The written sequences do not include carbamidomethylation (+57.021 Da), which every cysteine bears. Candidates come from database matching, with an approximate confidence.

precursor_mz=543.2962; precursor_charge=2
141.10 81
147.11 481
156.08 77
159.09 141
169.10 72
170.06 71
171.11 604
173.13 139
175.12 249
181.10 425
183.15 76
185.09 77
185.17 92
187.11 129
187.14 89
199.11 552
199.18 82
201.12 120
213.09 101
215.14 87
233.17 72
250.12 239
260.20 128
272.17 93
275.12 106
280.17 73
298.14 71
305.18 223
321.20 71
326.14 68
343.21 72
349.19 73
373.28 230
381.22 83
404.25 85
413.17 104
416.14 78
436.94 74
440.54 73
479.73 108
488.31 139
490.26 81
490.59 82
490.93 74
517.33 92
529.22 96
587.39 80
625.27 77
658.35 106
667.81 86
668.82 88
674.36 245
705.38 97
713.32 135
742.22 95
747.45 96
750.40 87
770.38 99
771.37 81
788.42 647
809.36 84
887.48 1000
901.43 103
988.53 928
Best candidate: PTVNADDLLK
Certainty: firm
Competing matches: n/a
Calculated mass: 1084.5764 Da; From protein: Vacuolar protein sorting-associated protein 4A (VPS4A, Q9UN37); Measured neutral mass: 1084.578 Da
Marked peaks: 887.48 y8 | 988.53 y9 | 788.42 y7 | 171.11 a2 | 199.11 b2 | 147.11 y1 | 181.10 b2-H2O | 373.28 y3 | 173.13 int(TV-CO) | 488.31 y4 | 713.32 b7 | 260.20 y2 | 201.12 int(TV) | 809.36 b8-NH3 | 416.14 int(NADD) | 280.17 b3-H2O

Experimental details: Species of origin: Homo sapiens. Sample conditions: strain: HEK293T; material: virus-like particles; genotype: GAG-A20 (TNFAIP3) bait. Proteolysis was carried out with trypsin. Precursor fragmentation: HCD.